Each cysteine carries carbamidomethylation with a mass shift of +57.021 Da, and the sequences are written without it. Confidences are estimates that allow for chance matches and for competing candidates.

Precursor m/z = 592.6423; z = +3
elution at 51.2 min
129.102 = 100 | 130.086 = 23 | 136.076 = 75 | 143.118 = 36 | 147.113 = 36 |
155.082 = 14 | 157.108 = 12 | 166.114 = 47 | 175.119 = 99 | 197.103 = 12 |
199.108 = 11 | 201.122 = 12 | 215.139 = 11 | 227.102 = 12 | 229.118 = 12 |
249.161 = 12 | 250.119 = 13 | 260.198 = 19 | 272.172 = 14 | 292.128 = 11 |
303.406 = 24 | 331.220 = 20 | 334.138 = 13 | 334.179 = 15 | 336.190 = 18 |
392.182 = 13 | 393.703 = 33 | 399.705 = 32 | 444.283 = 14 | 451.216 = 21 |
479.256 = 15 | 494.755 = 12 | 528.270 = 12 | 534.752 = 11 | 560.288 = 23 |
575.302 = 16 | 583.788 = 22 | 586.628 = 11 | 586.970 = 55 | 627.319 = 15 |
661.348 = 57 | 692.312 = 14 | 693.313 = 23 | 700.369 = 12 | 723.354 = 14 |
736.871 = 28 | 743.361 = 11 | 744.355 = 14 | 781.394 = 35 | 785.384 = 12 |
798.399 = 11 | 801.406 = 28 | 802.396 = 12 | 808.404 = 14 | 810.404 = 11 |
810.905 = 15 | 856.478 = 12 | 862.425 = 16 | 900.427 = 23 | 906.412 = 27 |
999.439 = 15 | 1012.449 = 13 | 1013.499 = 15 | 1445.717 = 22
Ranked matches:
* RFPPYHVGQTFDRR - 99%
Mods: none
Elemental formula: C81H118N26O20
Theoretical neutral mass: 1774.9016 Da
Mass error: +2.0 ppm
Explained intensity: 42%
Cleavages seen: 7 of 13
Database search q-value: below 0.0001
Source protein: Y-box-binding protein 3 (YBX3, P16989)
Organism: Homo sapiens
Measured neutral mass: 1774.905 Da
Order taken from the database: P4-Y5, V7-D12
Interpreted peaks:
y1: 175.119
y2: 331.220
y2^2+: 166.114
y12^2+: 736.871
y13^2+: 810.404
b3^2+: 201.122
b5: 661.348
b6: 798.399
b6^2+: 399.705
b12: 1445.717
b12^2+: 723.354
b13^2+: 801.406
y1-H2O: 157.108
y4-H2O: 575.302
y7-NH3: 862.425
b10-NH3^2+: 583.788
precursor-H2O^3+: 586.628
precursor-NH3^3+: 586.970
imm. Y: 136.076
y13^2+ M+1: 810.905

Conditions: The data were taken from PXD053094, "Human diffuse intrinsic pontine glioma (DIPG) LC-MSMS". The sample was prepared from Homo sapiens. The sample: material: anti-Flag immunoprecipitate from whole-cell lysate; extract: Flag affinity pull-down, SDS-PAGE gel bands. Proteolysis was carried out with trypsin. The fragmentation method was HCD, and the measurements were made on Q Exactive HF.